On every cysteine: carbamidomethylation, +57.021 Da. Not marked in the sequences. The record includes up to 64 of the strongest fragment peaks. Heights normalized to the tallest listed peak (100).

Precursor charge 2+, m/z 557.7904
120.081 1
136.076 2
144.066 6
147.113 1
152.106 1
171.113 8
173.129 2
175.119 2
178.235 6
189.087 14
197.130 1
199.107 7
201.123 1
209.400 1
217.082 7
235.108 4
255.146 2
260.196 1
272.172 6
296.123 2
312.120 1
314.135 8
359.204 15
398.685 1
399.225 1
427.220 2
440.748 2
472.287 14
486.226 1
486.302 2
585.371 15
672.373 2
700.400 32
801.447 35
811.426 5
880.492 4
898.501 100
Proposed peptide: DTPTDLLSPR
ID confidence: almost certain
Mods: none; Calculated monoisotopic mass: 1113.5666 Da; Error: -0.3 ppm; Explained intensity: 88%; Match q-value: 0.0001
Marked peaks:
120.081 1 n/a
136.076 2 n/a
144.066 6 n/a
147.113 1 n/a
152.106 1 n/a
171.113 8 TP-28 internal
173.129 2 LS-28 internal
175.119 2 y1
178.235 6 n/a
189.087 14 a2
197.130 1 n/a
199.107 7 TP internal
201.123 1 LS internal
209.400 1 n/a
217.082 7 b2
235.108 4 n/a
255.146 2 y2-17
260.196 1 n/a
272.172 6 y2
296.123 2 b3-18
312.120 1 n/a
314.135 8 b3
359.204 15 y3
398.685 1 n/a
399.225 1 n/a
427.220 2 PTDL internal
440.748 2 y8-18(2+)
472.287 14 y4
486.226 1 n/a
486.302 2 n/a
585.371 15 y5
672.373 2 n/a
700.400 32 y6
801.447 35 y7
811.426 5 n/a
880.492 4 y8-18
898.501 100 y8

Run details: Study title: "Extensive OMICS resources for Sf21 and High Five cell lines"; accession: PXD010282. The study's record names Spodoptera frugiperda and Trichoplusia ni. The sample was digested using trypsin. Where isotope peaks gave a fragment's charge, it was converted to its singly charged m/z.